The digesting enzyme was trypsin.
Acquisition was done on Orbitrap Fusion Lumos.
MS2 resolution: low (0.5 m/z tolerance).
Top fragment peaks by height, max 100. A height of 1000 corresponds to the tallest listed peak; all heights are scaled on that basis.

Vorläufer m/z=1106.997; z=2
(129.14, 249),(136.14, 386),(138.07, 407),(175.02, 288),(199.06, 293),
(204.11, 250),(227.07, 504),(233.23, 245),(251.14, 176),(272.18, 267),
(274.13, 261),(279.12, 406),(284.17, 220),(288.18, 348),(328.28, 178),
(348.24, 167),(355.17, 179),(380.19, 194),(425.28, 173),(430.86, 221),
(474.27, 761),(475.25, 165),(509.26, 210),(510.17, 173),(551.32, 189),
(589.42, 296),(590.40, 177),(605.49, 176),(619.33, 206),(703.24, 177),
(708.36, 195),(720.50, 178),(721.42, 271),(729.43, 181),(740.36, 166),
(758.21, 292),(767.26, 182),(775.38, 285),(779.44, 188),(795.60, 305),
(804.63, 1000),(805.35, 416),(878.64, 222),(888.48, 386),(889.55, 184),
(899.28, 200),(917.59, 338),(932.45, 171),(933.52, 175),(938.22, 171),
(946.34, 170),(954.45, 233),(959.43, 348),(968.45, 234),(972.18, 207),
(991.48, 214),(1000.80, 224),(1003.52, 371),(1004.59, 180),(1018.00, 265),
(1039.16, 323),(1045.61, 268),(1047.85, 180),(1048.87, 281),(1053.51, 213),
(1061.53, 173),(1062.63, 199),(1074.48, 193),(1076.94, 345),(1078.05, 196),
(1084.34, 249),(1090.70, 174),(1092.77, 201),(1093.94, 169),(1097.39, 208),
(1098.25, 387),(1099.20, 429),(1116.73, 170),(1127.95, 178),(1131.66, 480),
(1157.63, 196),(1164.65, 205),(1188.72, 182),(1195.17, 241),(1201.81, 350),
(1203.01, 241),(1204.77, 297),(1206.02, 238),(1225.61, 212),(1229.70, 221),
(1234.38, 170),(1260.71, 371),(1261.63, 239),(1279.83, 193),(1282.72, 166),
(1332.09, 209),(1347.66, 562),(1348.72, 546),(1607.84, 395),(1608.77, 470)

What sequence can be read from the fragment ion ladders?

The precursor at m/z 1106.997 with charge 2+ has a neutral mass of 2211.979 Da.

y series, read from the C-terminus, beginning at water plus a proton (19.018):
y1 175.02: +156.00 = R
y2 288.18: +113.16 = L/I
y3 474.27: +186.09 = W
y4 589.42: +115.15 = D
y5 775.38: +185.96 = W
y6 888.48: +113.10 = L/I
y7 1003.52: +115.04 = D
y8 1131.66: +128.14 = K/Q
y9 1260.71: +129.05 = E
y10 1347.66: +86.95 = S
y12 1607.84: +260.18 = a mass that would fit E + M, or F + L/I, or L/I + M(+15.99), or P + Y
MH+ - last y ion: 605.15 = a stretch that the mass alone does not identify

b-ion series, N-terminus onward, starting at 1.007 (a proton):
b2 279.12: +278.11 = a mass that would fit D + Y, or F + M, or M + M(+15.99)
b3 380.19: +101.07 = T
b(n) 703.24: +323.05 = a mass that would fit C(+57.02) + Y, or H + W

b 380.19 plus y 1607.84 differs from the neutral mass plus two protons by 225.96 = a mass that would fit E + P, or L/I + L/I
b 703.24 plus y 1607.84 differs from the neutral mass plus two protons by 97.09 = P
b 703.24 plus y 1347.66 differs from the neutral mass plus two protons by 163.09 = Y

Sequence with mass gaps: {278.11}T{225.96}PYSE(K/Q)DLWDWLR. L stands for leucine or isoleucine, which have the same mass.

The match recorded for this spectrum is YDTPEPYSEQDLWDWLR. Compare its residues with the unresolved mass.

YD weighs 278.090, for the gap of 278.11.
PE weighs 226.095, for the gap of 225.96.
The whole peptide comes to 2211.975 Da, against 2211.979 measured.

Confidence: high, 99%
Peak identities:
| m/z | ion |
|---|---|
| 175.02 | y(1) |
| 288.18 | y(2) |
| 474.27 | y(3) |
| 589.42 | y(4) |
| 775.38 | y(5) |
| 888.48 | y(6) |
| 1003.52 | y(7) |
| 1131.66 | y(8) |
| 1260.71 | y(9) |
| 1347.66 | y(10) |
| 1607.84 | y(12) |
| 804.63 | y(12)(2+) |
| 917.59 | y(14)(2+) |
| 279.12 | b(2) |
| 380.19 | b(3) |
| 703.24 | b(6) |
| 251.14 | a(2) |
| 1098.25 | p-H2O(2+) |
| 475.25 | y(3) iso1 |
| 889.55 | y(6) iso1 |
| 1004.59 | y(7) iso1 |
| 1261.63 | y(9) iso1 |
| 1348.72 | y(10) iso1 |
| 1608.77 | y(12) iso1 |